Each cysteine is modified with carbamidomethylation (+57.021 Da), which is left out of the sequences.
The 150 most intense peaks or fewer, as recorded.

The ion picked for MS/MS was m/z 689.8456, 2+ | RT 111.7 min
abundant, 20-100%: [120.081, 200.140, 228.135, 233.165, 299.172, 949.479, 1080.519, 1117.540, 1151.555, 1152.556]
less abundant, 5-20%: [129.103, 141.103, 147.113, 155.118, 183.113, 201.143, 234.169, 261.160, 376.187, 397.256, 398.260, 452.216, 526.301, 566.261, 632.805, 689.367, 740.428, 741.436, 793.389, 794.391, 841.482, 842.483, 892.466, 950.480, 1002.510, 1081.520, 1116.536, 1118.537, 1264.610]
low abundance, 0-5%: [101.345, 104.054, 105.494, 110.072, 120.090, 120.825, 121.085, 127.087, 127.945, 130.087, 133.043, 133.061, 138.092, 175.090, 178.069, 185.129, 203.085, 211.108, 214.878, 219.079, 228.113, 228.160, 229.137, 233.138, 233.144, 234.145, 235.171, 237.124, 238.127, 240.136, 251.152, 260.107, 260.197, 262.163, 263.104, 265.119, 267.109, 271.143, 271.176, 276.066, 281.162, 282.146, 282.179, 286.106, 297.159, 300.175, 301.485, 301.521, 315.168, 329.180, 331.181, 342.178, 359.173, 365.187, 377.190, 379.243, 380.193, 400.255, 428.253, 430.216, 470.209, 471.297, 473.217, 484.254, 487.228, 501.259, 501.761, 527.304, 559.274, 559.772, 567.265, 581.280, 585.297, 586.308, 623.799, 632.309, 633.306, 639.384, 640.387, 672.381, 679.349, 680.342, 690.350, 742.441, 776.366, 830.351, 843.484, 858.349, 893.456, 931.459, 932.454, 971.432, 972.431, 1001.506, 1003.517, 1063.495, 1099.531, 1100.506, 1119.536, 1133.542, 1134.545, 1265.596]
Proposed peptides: {"NIAMGVNLNSMSK": "99%"}
Mods: none
Theoretical neutral mass: 1377.6745 Da
Intensity explained: 54%
Bonds covered: 10 of 12
Protein's organism: Gallus gallus
Observed mass: 1377.677 Da
Assignments:
y1 147.113
y2 234.145
y3 365.187
y4 452.216
y5 566.261
y6 679.349
y7 793.389
y9 949.479
y10 1080.519
y11 1151.555
b2 228.135
b3 299.172
b4 430.216
b6 586.308
y1-H2O 129.103
y1-NH3 130.087
y7-NH3 776.366
y9-NH3 932.454
y10-NH3 1063.495
y11-H2O 1133.542
b2-NH3 211.108
b3-H2O 281.162
b3-NH3 282.146
b5-NH3 470.209
a2 200.140
a3 271.176
internal AM-CO 175.090
internal IA 185.129
internal AM 203.085
internal SM 219.079
internal AMG 260.107
internal GVN 271.143
internal LNS-H2O 297.159
internal LNS 315.168
internal NLN 342.178
internal AMGV 359.173
Imm-M 104.054
a2+i 201.143
b2+i 229.137
b3+i 300.175
y5+i 567.265
y7+i 794.391
y9+i 950.480
y10+i 1081.520
y11-H2O+i 1134.545
y11+i 1152.556
Looks chimeric with: LFDCTTLEHLK, charge 2, m/z 688.85; its peaks: y2 260.197, b2 261.160, b3 376.187, y3 397.256, y4 526.301, y5 639.384, y6 740.428, y7 841.482, y8 1001.506, y9 1116.536

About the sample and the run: Conditions of this sample: organism: Gallus gallus; fraction: high-pH fraction 7. Proteins were proteolysed with trypsin. The measurements used Q Exactive as the mass spectrometer and HCD for fragmentation.